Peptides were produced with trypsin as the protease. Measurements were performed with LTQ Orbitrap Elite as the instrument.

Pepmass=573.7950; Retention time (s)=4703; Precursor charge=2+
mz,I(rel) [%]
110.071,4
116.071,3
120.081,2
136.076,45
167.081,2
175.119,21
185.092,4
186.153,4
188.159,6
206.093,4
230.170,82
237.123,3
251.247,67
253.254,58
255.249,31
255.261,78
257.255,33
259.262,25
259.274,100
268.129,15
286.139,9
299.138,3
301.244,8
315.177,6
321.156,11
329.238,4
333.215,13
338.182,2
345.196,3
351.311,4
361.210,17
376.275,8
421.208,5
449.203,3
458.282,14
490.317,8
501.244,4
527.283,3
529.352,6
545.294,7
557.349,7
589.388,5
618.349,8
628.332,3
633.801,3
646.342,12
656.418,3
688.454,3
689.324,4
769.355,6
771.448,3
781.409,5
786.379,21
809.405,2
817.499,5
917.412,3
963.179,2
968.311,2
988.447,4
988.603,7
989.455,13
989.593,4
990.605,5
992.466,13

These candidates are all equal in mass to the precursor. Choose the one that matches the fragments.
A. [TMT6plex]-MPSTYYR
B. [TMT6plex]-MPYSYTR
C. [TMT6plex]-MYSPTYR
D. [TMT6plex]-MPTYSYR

Option A: [TMT6plex]-MPSTYYR. Matching b and y ions: 9 for A, 4 for B, 5 for C and 6 for D.

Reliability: 99%
Interpreted peaks:
mz,ion
136.076,Imm-Y
175.119,y1
230.170,whole tag
321.156,y2-NH3
333.215,a1
338.182,y2
361.210,b1
501.244,y3
527.283,b3-H2O
545.294,b3
618.349,a4
628.332,b4-H2O
646.342,b4
689.324,y5
769.355,y6-NH3
781.409,a5
786.379,y6
809.405,b5